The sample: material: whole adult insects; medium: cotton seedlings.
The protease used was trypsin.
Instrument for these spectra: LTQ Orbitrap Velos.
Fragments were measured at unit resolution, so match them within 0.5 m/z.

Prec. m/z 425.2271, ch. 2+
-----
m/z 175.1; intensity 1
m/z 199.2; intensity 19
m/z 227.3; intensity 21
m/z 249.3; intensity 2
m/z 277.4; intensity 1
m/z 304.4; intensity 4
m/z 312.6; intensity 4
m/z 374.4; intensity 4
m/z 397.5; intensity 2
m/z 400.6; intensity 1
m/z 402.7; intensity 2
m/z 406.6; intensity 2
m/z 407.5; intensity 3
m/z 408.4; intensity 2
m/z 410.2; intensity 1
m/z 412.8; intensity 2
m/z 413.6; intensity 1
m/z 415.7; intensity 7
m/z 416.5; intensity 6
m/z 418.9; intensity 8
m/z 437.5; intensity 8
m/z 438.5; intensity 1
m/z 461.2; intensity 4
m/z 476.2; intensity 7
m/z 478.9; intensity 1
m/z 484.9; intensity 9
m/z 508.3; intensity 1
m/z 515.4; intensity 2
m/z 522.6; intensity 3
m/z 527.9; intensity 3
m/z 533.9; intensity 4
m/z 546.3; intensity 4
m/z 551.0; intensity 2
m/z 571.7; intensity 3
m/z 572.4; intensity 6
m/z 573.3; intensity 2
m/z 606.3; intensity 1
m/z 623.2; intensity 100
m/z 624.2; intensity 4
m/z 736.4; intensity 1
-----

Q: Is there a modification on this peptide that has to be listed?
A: No, none to report.

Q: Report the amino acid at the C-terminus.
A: Arginine (R)

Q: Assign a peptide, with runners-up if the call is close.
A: LIFGDER
Conf.: confident, 99%

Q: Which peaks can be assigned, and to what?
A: a2 (199.2), b2 (227.3), b3 (374.4), y4 (476.2), b5 (546.3), y5 (623.2), y5 13C (624.2)

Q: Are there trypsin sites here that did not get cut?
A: No missed sites.

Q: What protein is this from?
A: Epimerase family protein SDR39U1 (BEMITA_LOCUS8047, A0A9P0AD24), residues 269 to 275.

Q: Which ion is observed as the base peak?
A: Ion: y5. m/z: 623.2. Corresponds to the last 5 residues (FGDER), charge 1+.